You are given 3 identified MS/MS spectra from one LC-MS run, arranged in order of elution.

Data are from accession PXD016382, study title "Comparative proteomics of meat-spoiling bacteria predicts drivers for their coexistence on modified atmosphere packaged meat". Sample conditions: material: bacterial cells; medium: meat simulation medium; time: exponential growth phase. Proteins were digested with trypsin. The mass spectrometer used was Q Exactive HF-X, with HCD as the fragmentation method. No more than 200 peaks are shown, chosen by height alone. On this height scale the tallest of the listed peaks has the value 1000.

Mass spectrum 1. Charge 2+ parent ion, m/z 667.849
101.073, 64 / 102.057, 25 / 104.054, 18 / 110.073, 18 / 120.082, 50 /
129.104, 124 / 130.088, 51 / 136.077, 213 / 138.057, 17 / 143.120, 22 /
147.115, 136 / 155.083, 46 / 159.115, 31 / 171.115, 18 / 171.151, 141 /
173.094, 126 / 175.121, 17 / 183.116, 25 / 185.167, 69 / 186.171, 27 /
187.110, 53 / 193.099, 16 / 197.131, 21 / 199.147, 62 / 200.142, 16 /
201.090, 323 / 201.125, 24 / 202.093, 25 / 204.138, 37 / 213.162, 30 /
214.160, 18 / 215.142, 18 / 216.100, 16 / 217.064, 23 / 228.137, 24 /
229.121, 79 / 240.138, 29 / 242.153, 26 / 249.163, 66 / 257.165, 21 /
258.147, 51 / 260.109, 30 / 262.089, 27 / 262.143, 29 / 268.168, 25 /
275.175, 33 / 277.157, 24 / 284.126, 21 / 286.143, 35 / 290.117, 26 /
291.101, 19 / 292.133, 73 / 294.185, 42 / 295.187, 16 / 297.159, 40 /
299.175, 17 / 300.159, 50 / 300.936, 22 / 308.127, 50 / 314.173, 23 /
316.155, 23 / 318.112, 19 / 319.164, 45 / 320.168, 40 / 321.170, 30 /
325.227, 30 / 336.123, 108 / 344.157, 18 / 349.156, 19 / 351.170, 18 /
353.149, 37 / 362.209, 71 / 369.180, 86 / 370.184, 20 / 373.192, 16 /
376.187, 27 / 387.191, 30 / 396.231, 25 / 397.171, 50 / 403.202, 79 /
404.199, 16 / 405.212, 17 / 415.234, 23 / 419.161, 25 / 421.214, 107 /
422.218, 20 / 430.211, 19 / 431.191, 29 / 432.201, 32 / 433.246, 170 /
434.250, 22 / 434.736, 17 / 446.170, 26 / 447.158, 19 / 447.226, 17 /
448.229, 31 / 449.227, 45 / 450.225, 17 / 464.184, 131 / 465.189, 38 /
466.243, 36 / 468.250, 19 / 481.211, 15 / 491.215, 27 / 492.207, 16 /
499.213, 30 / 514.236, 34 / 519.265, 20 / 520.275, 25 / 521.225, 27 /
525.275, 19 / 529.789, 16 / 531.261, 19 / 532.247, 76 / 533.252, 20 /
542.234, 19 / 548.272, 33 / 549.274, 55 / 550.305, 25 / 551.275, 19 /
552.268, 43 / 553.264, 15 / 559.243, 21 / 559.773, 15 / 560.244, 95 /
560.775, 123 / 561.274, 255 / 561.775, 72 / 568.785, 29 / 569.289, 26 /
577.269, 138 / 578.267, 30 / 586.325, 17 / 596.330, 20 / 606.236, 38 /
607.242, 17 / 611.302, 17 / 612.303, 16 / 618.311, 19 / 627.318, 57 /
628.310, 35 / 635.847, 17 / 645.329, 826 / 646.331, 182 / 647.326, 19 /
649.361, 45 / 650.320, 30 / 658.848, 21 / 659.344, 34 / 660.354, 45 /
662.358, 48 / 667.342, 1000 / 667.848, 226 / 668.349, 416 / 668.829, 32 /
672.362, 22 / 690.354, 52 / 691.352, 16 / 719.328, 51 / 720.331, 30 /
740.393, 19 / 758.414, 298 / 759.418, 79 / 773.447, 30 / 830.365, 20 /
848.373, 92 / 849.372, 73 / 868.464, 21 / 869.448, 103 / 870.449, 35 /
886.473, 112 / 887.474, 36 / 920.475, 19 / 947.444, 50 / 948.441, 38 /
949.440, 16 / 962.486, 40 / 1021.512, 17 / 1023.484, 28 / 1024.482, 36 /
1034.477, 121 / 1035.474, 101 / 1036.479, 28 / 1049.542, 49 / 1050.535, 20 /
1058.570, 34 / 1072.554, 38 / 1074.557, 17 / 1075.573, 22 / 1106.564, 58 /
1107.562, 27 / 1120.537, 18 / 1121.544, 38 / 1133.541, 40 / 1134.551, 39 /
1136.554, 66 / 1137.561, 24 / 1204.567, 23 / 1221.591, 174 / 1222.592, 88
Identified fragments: 147.115 y(1); 275.175 y(2); 362.209 y(3); 433.246 y(4); 548.272 y(5); 645.329 y(6); 758.414 y(7); 886.473 y(8); 1049.542 y(9); 525.275 y(9)^2; 1106.564 y(10); 1221.591 y(11); 611.302 y(11)^2; 229.121 b(2); 286.143 b(3); 577.269 b(5); 690.354 b(6); 129.104 y(1)-H2O; 130.088 y(1)-NH3; 257.165 y(2)-H2O; 415.234 y(4)-H2O; 627.318 y(6)-H2O; 868.464 y(8)-H2O; 869.448 y(8)-NH3; 434.736 y(8)-H2O^2; 1204.567 y(11)-NH3; 560.244 b(5)-NH3; 201.125 a(2); 258.147 a(3); 549.274 a(5); 662.358 a(6); 284.126 PDA internal; 336.123 N[Deamidated]GY internal; 349.156 GYQ internal; 464.184 N[Deamidated]GYQ internal; 101.073 Q immonium; 136.077 Y immonium; 434.250 y(4) iso1; 465.189 N[Deamidated]GYQ internal iso1; 578.267 b(5) iso1; 646.331 y(6) iso1; 691.352 b(6) iso1; 759.418 y(7) iso1; 870.449 y(8)-NH3 iso1; 887.474 y(8) iso1; 1107.562 y(10) iso1; 1222.592 y(11) iso1
Assignment: IN[Deamidated]GYQLPDASQK 0.90
Formula: C58H91N15O21

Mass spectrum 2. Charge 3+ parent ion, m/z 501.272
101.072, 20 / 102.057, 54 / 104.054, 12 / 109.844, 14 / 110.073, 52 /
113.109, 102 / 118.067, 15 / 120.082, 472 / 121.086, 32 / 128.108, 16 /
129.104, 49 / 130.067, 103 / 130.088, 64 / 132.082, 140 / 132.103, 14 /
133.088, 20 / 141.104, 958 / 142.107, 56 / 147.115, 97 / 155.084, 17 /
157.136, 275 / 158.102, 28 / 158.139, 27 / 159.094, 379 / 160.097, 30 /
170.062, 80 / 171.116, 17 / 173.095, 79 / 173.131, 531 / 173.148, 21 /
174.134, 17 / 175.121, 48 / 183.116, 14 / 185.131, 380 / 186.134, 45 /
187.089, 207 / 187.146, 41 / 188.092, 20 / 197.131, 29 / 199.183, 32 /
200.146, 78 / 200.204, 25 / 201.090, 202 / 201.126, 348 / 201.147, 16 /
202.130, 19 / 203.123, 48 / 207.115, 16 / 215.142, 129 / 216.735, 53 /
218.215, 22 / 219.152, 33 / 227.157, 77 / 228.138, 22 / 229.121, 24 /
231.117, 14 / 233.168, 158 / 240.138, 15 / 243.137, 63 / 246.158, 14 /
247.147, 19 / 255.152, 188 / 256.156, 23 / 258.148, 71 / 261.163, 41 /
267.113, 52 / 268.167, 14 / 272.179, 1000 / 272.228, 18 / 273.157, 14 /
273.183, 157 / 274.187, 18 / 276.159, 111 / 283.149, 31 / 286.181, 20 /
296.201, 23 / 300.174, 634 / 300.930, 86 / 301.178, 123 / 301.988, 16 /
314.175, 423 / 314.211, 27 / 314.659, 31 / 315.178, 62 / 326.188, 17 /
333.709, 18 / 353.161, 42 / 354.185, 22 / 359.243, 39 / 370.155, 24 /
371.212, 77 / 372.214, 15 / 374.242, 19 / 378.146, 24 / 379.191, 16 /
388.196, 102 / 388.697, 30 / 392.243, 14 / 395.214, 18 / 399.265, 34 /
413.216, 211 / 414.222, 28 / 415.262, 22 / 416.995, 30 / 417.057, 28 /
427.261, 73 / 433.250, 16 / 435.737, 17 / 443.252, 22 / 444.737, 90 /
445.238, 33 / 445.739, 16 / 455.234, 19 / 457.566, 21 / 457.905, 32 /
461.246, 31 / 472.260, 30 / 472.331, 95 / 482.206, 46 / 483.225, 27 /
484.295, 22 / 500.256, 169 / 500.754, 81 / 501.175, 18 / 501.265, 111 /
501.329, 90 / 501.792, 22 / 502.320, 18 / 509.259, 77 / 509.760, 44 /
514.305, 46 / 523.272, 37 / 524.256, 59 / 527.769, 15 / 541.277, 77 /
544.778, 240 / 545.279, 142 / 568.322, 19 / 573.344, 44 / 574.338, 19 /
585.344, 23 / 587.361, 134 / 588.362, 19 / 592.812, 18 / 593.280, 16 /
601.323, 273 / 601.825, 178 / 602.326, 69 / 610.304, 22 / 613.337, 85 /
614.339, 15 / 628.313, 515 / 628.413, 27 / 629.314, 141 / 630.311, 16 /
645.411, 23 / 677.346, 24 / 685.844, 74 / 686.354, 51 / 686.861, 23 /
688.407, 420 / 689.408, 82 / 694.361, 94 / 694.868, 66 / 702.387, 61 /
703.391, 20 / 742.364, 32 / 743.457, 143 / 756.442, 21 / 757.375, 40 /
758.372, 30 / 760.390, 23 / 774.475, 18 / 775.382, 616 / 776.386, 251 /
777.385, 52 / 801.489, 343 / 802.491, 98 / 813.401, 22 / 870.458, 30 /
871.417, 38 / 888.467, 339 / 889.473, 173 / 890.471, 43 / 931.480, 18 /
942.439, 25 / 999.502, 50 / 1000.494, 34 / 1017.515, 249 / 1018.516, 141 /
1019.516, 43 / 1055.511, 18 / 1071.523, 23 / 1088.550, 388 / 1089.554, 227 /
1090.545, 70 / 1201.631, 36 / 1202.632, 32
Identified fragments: 147.115 y(1); 276.159 y(2); 413.216 y(3); 207.115 y(3)^2; 541.277 y(4); 628.313 y(5); 314.659 y(5)^2; 775.382 y(6); 388.196 y(6)^2; 888.467 y(7); 444.737 y(7)^2; 1017.515 y(8); 509.259 y(8)^2; 1088.550 y(9); 544.778 y(9)^2; 1201.631 y(10); 601.323 y(10)^2; 694.361 y(11)^2; 300.174 b(2); 484.295 b(4); 613.337 b(5); 129.104 y(1)-H2O; 130.088 y(1)-NH3; 258.148 y(2)-H2O; 523.272 y(4)-H2O; 524.256 y(4)-NH3; 610.304 y(5)-H2O; 757.375 y(6)-H2O; 379.191 y(6)-H2O^2; 870.458 y(7)-H2O; 435.737 y(7)-H2O^2; 999.502 y(8)-H2O; 1071.523 y(9)-NH3; 592.812 y(10)-NH3^2; 685.844 y(11)-NH3^2; 272.179 a(2); 585.344 a(5); 157.136 LA-CO internal; 173.095 AE-CO internal; 185.131 LA internal; 201.090 AE internal; 215.142 EL-CO internal; 233.168 LF-CO internal; 243.137 EL internal; 261.163 LF internal; 267.113 HE internal; 314.175 LAE internal; 353.161 SQH internal; 371.212 WLA internal; 427.261 LAEL internal; 461.246 AELF internal; 482.206 SQHE internal; 500.256 WLAE internal; 101.072 Q immonium; 102.057 E immonium; 110.073 H immonium; 120.082 F immonium; 159.094 W immonium; 121.086 F immonium iso1; 158.139 LA-CO internal iso1; 160.097 W immonium iso1; 186.134 LA internal iso1; 273.183 a(2) iso1; 274.187 a(2) iso2; 301.178 b(2) iso1; 315.178 LAE internal iso1; 372.214 WLA internal iso1; 388.697 y(6)^2 iso1; 414.222 y(3) iso1; 445.238 y(7)^2 iso1; 445.739 y(7)^2 iso2; 509.760 y(8)^2 iso1; 545.279 y(9)^2 iso1; 601.825 y(10)^2 iso1; 602.326 y(10)^2 iso2; 614.339 b(5) iso1; 629.314 y(5) iso1; 694.868 y(11)^2 iso1; 758.372 y(6)-H2O iso1; 776.386 y(6) iso1; 777.385 y(6) iso2; 889.473 y(7) iso1; 890.471 y(7) iso2; 1018.516 y(8) iso1; 1019.516 y(8) iso2; 1089.554 y(9) iso1; 1202.632 y(10) iso1
Assignment: IWLAELFSQHEK via the M+1 peak 0.99
Formula: C71H105N17O19

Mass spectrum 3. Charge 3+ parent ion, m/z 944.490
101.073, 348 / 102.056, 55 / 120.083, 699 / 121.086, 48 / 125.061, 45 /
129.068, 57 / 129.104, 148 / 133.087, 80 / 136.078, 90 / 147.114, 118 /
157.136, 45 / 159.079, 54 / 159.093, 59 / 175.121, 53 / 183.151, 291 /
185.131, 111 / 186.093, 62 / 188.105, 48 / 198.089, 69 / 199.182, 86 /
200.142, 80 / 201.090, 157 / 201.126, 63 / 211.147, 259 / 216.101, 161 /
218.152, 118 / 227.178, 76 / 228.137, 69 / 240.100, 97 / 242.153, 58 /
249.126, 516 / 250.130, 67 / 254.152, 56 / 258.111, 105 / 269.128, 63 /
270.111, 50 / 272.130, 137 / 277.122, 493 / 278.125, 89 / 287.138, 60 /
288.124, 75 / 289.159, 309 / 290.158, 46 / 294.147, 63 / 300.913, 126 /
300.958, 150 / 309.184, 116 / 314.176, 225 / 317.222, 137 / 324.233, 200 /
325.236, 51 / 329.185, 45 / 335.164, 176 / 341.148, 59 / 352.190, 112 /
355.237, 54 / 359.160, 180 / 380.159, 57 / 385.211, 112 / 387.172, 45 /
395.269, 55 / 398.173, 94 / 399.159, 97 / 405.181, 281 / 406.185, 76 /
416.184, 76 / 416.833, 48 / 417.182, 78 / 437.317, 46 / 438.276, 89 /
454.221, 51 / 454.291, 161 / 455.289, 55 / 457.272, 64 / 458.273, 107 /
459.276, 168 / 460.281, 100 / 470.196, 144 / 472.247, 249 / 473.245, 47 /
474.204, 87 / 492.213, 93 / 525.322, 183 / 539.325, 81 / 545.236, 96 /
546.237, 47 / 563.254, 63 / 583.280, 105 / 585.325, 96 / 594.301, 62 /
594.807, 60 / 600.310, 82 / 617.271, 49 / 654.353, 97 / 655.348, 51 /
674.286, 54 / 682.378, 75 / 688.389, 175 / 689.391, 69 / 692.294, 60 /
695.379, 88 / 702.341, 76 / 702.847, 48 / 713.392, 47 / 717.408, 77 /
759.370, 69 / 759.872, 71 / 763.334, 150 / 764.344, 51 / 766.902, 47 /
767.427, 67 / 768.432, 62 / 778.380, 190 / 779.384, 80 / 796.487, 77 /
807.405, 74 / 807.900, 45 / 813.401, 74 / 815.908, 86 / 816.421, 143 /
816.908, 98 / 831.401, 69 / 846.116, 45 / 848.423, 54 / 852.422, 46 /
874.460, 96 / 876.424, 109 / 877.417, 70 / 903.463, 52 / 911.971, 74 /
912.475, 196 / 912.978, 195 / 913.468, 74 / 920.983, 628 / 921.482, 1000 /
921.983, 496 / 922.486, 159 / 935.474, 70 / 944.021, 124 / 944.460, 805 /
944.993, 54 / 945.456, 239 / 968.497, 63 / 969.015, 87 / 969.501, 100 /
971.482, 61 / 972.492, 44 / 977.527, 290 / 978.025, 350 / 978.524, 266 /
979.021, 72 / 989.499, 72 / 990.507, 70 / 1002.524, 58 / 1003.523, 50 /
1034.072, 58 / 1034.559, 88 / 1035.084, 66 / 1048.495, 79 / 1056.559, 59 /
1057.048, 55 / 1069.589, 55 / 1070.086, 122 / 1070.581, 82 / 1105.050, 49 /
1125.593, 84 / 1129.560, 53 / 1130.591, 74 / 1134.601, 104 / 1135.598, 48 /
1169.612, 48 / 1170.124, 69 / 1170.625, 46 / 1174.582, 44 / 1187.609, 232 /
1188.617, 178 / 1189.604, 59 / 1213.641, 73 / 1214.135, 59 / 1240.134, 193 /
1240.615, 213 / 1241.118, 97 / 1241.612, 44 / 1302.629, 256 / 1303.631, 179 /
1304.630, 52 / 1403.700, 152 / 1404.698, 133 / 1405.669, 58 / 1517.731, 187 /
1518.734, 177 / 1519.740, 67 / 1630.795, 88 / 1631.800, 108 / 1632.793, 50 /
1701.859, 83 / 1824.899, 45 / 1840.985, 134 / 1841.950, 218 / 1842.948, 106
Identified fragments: 147.114 y(1); 218.152 y(2); 317.222 y(3); 454.291 y(4); 525.322 y(5); 688.389 y(6); 874.460 y(7); 1002.524 y(8); 1130.591 y(9); 1187.609 y(10); 594.301 y(10)^2; 1302.629 y(11); 1403.700 y(12); 702.341 y(12)^2; 1517.731 y(13); 759.370 y(13)^2; 1630.795 y(14); 815.908 y(14)^2; 1840.985 y(16); 920.983 y(16)^2; 977.527 y(17)^2; 1034.072 y(18)^2; 1069.589 y(19)^2; 1169.612 y(21)^2; 277.122 b(2); 405.181 b(3); 492.213 b(4); 563.254 b(5); 692.294 b(6); 763.334 b(7); 876.424 b(8); 989.499 b(9); 129.104 y(1)-H2O; 200.142 y(2)-H2O; 201.126 y(2)-NH3; 807.405 y(14)-NH3^2; 911.971 y(16)-H2O^2; 912.475 y(16)-NH3^2; 969.015 y(17)-NH3^2; 1125.593 y(20)-NH3^2; 387.172 b(3)-H2O; 474.204 b(4)-H2O; 545.236 b(5)-H2O; 674.286 b(6)-H2O; 971.482 b(9)-H2O; 249.126 a(2); 848.423 a(8); 269.128 QSA-H2O internal; 270.111 SAE-H2O internal; 272.130 AEA internal; 287.138 QSA internal; 288.124 SAE internal; 314.176 EAI internal; 324.233 ILP internal; 329.185 LNT internal; 359.160 SAEA internal; 385.211 AEAI internal; 395.269 AILP internal; 416.184 EQSA internal; 437.317 ILPI internal; 438.276 PILN internal; 539.325 PILNT internal; 654.353 PILNTN[Deamidated] internal; 101.073 Q immonium; 102.056 E immonium; 120.083 F immonium; 136.078 Y immonium; 159.093 W immonium; 121.086 F immonium iso1; 250.130 a(2) iso1; 278.125 b(2) iso1; 325.236 ILP internal iso1; 406.185 b(3) iso1; 546.237 b(5)-H2O iso1; 594.807 y(10)^2 iso1; 689.391 y(6) iso1; 702.847 y(12)^2 iso1; 759.872 y(13)^2 iso1; 764.344 b(7) iso1; 807.900 y(14)-NH3^2 iso1; 912.978 y(16)-NH3^2 iso1; 921.482 y(16)^2 iso1; 921.983 y(16)^2 iso2; 922.486 y(16)^2 iso3; 972.492 b(9)-H2O iso1; 978.025 y(17)^2 iso1; 978.524 y(17)^2 iso2; 979.021 y(17)^2 iso3; 990.507 b(9) iso1; 1003.523 y(8) iso1; 1070.086 y(19)^2 iso1; 1070.581 y(19)^2 iso2; 1188.617 y(10) iso1; 1303.631 y(11) iso1; 1304.630 y(11) iso2; 1404.698 y(12) iso1; 1518.734 y(13) iso1; 1519.740 y(13) iso2; 1631.800 y(14) iso1; 1632.793 y(14) iso2
Assignment: FEQSAEAILPILNTN[Deamidated]GQQWYAHVAK via the M+2 peak 0.90
Formula: C129H193N33O39
Protein match: UPF0637 protein C122C_1391 (C122C_1391, A0A9Q3XSE0)
Location: 30-54